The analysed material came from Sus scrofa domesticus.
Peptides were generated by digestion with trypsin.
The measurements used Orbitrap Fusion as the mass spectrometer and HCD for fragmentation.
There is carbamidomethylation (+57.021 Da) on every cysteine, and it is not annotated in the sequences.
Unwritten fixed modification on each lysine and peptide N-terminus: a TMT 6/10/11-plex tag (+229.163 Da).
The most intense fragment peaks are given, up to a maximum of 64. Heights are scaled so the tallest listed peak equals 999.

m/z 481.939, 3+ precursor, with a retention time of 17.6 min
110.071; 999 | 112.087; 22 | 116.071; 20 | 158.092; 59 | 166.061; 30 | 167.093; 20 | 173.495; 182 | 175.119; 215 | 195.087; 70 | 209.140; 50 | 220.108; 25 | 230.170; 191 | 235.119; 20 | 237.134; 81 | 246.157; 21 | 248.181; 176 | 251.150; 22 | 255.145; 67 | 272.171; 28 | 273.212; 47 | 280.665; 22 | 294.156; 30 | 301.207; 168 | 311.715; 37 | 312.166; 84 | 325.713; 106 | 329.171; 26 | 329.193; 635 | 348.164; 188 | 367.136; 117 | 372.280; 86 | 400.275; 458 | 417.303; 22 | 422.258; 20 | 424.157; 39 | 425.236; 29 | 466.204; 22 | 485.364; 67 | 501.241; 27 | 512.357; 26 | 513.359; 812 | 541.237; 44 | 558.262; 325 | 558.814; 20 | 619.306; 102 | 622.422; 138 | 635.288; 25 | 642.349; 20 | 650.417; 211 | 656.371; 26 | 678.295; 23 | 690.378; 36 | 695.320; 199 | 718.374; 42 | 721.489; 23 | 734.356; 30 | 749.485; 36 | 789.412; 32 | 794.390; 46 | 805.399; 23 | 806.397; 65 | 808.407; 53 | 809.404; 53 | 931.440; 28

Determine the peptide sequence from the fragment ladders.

The 3+ precursor at m/z 481.939 corresponds to a neutral mass of 1442.795 Da.

In the y series, reading runs from the C-terminus and begins at water plus a proton (19.018):
y1 175.119: +156.101 = R
y2 272.171: +97.052 = P
y3 329.193: +57.022 = G
y5 501.241: +172.048 = possibly D + G
y6 558.262: +57.021 = G
y7 695.320: +137.058 = H
y8 794.390: +99.070 = V
y9 931.440: +137.050 = H
From the last y ion up to MH+: 512.36 = a stretch that the mass alone does not identify

b fragments, read from the N-terminus, starting with one proton (1.007):
b1 301.207: +300.200 = A with the terminal +229.16
b2 400.275: +99.068 = V
b3 513.359: +113.084 = L/I
b4 650.417: +137.058 = H
b5 749.485: +99.068 = V

From these steps alone: AVLHVHG[172.048]GPR. Any L could be I.

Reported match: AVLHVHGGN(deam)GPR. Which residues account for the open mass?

172.048 Da is GN(deam), whose residues add up to 172.048.
Its calculated mass is 1442.795 Da, and the precursor gives 1442.795.

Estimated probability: 0.99
Peak annotations: 110.071 immonium H, 513.359 b3+, 329.193 y3+, 400.275 b2+, 558.262 y6+, 175.119 y1+, 650.417 b4+, 695.320 y7+, 230.170 intact tag, 348.164 y7++, 301.207 b1+, 622.422 a4+, 367.136 internal HGGN(deam), 325.713 b4++, 372.280 a2+, 312.166 y3-NH3+, 237.134 internal HV, 195.087 internal HG, 255.145 y2-NH3+, 485.364 a3+, 158.092 y1-NH3+, 209.140 internal HV-CO, 273.212 a1+, 794.390 y8+, 541.237 y6-NH3+, 749.485 b5+, 294.156 internal VHG, 931.440 y9+, 272.171 y2+, 501.241 y5+, 721.489 a5+, 678.295 y7-NH3+, 112.087 immonium R-NH3, 251.150 internal LH, 167.093 internal HG-CO